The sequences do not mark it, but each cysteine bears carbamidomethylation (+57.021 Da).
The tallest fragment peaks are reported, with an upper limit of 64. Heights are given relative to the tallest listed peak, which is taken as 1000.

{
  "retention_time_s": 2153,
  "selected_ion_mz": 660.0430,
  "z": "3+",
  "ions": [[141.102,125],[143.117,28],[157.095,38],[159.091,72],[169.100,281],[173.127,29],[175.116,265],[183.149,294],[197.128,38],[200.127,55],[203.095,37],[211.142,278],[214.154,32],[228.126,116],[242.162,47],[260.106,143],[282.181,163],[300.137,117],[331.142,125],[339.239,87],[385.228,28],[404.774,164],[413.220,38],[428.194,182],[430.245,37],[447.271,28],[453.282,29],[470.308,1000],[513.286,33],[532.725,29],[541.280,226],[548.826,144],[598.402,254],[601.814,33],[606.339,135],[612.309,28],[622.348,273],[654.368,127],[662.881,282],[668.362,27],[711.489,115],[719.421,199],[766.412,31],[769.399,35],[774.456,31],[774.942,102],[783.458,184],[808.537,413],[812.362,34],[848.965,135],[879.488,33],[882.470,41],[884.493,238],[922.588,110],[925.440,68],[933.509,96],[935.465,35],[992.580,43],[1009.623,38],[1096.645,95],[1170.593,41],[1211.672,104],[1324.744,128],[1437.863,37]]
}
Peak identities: 175.116 (y1); 183.149 (a2); 197.128 (internal PV); 211.142 (b2); 260.106 (internal MQ); 282.181 (b3); 300.137 (internal PAM); 331.142 (internal AMQ); 339.239 (internal PLK); 385.228 (a4); 404.774 (y7++); 413.220 (b4); 428.194 (internal PAMQ); 453.282 (y4-NH3); 470.308 (y4); 513.286 (a5); 541.280 (b5); 548.826 (y10++); 598.402 (y5); 606.339 (y11++); 622.348 (y17+++); 654.368 (b6); 662.881 (y12++); 711.489 (y6); 719.421 (y13++); 774.456 (y14-H2O++); 774.942 (y14-NH3++); 783.458 (y14++); 808.537 (y7); 848.965 (y15++); 882.470 (b8); 884.493 (y16++); 922.588 (y8); 992.580 (y9-NH3); 1009.623 (y9); 1096.645 (y10); 1170.593 (b11); 1211.672 (y11); 1324.744 (y12); 1437.863 (y13)
Peptide: LPAMQILDSSNPLKPVVR
How sure: secure
Mods: none | Molecular formula: C88H152N24O25S | Backbone bonds with an ion: 15 of 17

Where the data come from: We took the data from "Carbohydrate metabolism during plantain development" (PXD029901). The sample originates from Musa AAB Group. Cleaved with trypsin. The instrument used was Q Exactive.